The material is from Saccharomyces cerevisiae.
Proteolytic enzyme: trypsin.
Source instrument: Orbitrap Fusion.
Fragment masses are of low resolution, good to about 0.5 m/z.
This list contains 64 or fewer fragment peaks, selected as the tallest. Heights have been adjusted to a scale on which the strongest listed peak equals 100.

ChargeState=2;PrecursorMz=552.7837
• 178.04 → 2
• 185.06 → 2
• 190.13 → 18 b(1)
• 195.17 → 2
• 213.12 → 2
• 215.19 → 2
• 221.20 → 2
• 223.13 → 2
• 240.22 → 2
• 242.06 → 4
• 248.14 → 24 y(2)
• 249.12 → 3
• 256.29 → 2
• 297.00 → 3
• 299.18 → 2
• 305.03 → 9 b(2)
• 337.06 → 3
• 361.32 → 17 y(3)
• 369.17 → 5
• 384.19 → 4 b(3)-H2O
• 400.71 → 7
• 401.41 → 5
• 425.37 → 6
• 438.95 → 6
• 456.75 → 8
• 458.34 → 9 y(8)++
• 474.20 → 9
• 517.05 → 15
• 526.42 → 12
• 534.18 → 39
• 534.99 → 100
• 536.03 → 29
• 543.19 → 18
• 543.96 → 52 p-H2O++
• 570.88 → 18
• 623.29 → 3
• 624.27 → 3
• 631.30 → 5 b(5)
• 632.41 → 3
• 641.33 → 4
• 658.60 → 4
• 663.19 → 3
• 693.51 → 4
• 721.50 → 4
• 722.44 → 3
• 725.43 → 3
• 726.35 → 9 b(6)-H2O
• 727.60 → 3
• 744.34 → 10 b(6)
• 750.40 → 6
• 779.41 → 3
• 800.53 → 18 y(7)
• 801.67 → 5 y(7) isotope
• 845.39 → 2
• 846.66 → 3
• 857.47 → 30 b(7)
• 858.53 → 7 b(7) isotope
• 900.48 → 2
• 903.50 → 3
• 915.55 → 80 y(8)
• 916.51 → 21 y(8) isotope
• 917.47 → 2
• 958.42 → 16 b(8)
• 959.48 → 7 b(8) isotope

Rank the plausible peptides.
[+42.0106]-M[+15.9949]DPQTLITK (prob. 0.99)

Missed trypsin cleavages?
Zero missed sites.

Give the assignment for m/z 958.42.
The ion b(8) accounts for m/z 958.42: the first 8 residues (MDPQTLIT), charge 1+.